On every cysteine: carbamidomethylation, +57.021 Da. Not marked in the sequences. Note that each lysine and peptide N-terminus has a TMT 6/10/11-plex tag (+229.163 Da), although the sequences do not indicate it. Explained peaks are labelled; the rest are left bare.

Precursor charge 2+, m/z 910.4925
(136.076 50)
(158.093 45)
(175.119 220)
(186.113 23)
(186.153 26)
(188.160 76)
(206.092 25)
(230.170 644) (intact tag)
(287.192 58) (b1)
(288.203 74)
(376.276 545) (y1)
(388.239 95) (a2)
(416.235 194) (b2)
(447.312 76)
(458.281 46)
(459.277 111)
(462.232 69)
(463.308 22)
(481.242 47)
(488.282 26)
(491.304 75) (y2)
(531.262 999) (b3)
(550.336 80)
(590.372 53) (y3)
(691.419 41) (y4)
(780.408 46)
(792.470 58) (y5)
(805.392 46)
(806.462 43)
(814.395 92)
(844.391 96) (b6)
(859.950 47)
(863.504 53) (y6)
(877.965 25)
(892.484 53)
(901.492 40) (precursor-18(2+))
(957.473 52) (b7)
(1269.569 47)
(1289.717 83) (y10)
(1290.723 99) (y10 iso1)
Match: GEDPSELATTVDK
Match confidence: 99%
Mods: only the fixed ones
Elemental formula: C72[13C]8H132N16[15N]2O29
Monoisotopic mass: 1818.9617 Da
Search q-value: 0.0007
Measured neutral mass: 1818.970 Da

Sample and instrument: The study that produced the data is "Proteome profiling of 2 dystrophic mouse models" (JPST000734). Organism(s): Mus musculus. Conditions of this sample: strain: C57BL/6 background; material: tibialis anterior muscle; health: mixed: healthy and Duchenne muscular dystrophy models; time: 80 weeks of age; multiplexed genotypes: wild type, mdx, mdx52 (3 mice each); fraction: IEF fraction 07. Protease for the digest: trypsin. Spectra from Q Exactive, fragmentation method HCD.